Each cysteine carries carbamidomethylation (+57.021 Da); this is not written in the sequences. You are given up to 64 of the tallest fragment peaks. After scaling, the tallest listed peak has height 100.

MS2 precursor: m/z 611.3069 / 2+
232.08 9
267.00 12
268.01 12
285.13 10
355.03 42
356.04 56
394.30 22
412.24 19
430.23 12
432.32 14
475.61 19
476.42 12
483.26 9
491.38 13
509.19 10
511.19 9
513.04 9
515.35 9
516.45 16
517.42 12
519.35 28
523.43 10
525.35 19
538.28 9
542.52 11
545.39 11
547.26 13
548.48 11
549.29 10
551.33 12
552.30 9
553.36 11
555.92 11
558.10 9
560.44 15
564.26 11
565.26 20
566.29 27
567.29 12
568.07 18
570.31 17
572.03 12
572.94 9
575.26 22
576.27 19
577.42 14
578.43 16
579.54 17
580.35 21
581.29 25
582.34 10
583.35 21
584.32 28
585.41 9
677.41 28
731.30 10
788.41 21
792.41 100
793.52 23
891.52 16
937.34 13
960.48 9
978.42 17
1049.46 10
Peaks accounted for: 232.08 is y2, 412.24 is b5-H2O, 430.23 is b5, 432.32 is y4, 519.35 is y5, 525.35 is y11²⁺, 545.39 is b6, 677.41 is y7, 792.41 is y8, 793.52 is y8 iso1, 891.52 is y9, 960.48 is y10-H2O, 978.42 is y10, 1049.46 is y11
Assignment: ATASVDASSSIGR - 99%
Mods: none; Theoretical neutral mass: 1220.5997 Da; Precursor mass error: -0.4 ppm; Intensity explained: 29%; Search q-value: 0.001; Protein match: Uncharacterized protein (TCDM_14297, V5BQL8); Position in protein: 117-129; Taxon: Trypanosoma cruzi; Neutral mass: 1220.599 Da; Residues the ladder does not order: A1-T2, A7-S8, S10-I11, G12-R13

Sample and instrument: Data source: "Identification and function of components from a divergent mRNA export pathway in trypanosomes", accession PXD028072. The sample is from Trypanosoma cruzi Dm28c. Experimental condition: strain: Dm28c; genotype: wild type. enzyme=trypsin. The instrument used was LTQ Orbitrap XL ETD. Fragments were measured at unit resolution, so match them within 0.5 m/z.